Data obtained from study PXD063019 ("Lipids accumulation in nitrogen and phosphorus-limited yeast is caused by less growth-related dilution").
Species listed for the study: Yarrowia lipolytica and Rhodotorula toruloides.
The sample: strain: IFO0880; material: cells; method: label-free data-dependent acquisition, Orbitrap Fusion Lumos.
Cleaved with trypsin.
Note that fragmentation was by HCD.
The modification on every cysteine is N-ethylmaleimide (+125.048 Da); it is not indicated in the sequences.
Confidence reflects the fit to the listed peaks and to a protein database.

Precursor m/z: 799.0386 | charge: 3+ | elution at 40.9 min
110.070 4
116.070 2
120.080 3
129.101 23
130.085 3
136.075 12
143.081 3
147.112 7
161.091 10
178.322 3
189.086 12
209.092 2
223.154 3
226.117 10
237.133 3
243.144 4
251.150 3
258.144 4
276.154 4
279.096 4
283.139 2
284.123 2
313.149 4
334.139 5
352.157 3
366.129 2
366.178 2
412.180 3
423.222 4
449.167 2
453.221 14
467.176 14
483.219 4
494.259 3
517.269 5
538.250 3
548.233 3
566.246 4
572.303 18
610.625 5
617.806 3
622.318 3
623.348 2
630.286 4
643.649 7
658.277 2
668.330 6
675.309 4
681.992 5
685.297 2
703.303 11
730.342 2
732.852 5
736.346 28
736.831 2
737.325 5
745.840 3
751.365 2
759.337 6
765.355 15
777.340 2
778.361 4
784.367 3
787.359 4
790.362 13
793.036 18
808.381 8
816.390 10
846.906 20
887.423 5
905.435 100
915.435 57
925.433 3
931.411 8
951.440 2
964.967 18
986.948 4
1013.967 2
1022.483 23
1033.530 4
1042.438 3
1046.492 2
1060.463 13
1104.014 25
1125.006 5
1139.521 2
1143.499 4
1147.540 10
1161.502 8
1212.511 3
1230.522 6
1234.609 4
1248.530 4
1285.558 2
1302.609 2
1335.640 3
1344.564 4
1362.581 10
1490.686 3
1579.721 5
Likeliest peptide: TSYDVHIDETSNKPGEQAFEK (firm)
Modifications: none; Formula: C103H155N27O39; Theoretical neutral mass: 2394.0975 Da; Error: -1.5 ppm; Backbone bonds with an ion: 20 of 20; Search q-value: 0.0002; Taxon: Rhodotorula toruloides; Precursor neutral mass: 2394.094 Da; Order not fixed by the main ion series: none
Peak labels:
| m/z | ion |
|---|---|
| 147.11 | y1 |
| 276.15 | y2 |
| 423.22 | y3 |
| 494.26 | y4 |
| 622.32 | y5 |
| 751.37 | y6 |
| 808.38 | y7 |
| 905.44 | y8 |
| 453.22 | y8 2+ |
| 1033.53 | y9 |
| 517.27 | y9 2+ |
| 1234.61 | y11 |
| 617.81 | y11 2+ |
| 1335.64 | y12 |
| 668.33 | y12 2+ |
| 732.85 | y13 2+ |
| 1579.72 | y14 |
| 790.36 | y14 2+ |
| 846.91 | y15 2+ |
| 915.44 | y16 2+ |
| 964.97 | y17 2+ |
| 1022.48 | y18 2+ |
| 681.99 | y18 3+ |
| 1104.01 | y19 2+ |
| 736.35 | y19 3+ |
| 1147.54 | y20 2+ |
| 765.36 | y20 3+ |
| 189.09 | b2 |
| 467.18 | b4 |
| 566.25 | b5 |
| 703.30 | b6 |
| 816.39 | b7 |
| 931.41 | b8 |
| 1060.46 | b9 |
| 1161.50 | b10 |
| 1248.53 | b11 |
| 1362.58 | b12 |
| 1490.69 | b13 |
| 745.84 | b13 2+ |
| 986.95 | b18 2+ |
| 1125.01 | b20 2+ |
| 129.10 | y1-H2O |
| 130.09 | y1-NH3 |
| 258.14 | y2-H2O |
| 887.42 | y8-H2O |
| 1013.97 | y18-NH3 2+ |
| 334.14 | b3-H2O |
| 449.17 | b4-H2O |
| 548.23 | b5-H2O |
| 685.30 | b6-H2O |
| 1042.44 | b9-H2O |
| 1143.50 | b10-H2O |
| 1230.52 | b11-H2O |
| 1344.56 | b12-H2O |
| 736.83 | b13-H2O 2+ |
| 737.33 | b13-NH3 2+ |
| 161.09 | a2 |
| 538.25 | a5 |
| 675.31 | a6 |
| 793.04 | precursor-H2O 3+ |
| 223.15 | int(HI-CO) |
| 237.13 | int(VH) |
| 243.14 | int(NK) |
| 251.15 | int(HI) |
| 279.10 | int(YD) |
| 284.12 | int(PGE) |
| 366.13 | int(SYD) |
| 366.18 | int(HID) |
| 412.18 | int(PGEQ) |
| 483.22 | int(PGEQA) |
| 630.29 | int(PGEQAF) |
| 110.07 | immonium H |
| 120.08 | immonium F |
| 136.08 | immonium Y |